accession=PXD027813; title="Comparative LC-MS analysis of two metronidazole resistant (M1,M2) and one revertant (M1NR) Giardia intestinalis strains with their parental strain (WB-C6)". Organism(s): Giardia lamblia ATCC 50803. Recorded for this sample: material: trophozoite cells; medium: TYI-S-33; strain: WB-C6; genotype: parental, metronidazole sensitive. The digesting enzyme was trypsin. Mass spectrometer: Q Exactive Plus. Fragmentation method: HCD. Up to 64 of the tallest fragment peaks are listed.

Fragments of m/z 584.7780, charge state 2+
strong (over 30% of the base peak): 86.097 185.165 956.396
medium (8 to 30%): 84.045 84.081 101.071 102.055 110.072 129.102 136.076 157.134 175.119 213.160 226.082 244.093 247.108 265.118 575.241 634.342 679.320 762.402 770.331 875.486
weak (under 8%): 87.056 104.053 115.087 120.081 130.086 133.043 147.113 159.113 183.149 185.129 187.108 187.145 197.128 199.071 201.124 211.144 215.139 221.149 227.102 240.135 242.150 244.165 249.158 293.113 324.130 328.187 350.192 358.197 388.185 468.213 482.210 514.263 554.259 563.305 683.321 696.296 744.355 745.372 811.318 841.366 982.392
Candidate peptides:
* LVDASETYDR (very high, 99%)
Modifications: none | Intensity explained: 42% | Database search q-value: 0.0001 | Observed mass: 1167.541 Da | Order not shown by the fragments: L1-V2, S5-E6, T7-D9
Ions assigned: immonium E-H2O at 84.045; immonium L/I at 86.097; immonium E at 102.055; immonium Y at 136.076; y1 at 175.119; a2 at 185.165; b2 at 213.160; b3 at 328.187; y4 at 554.259; y6 at 770.331; y7 at 841.366; y8 at 956.396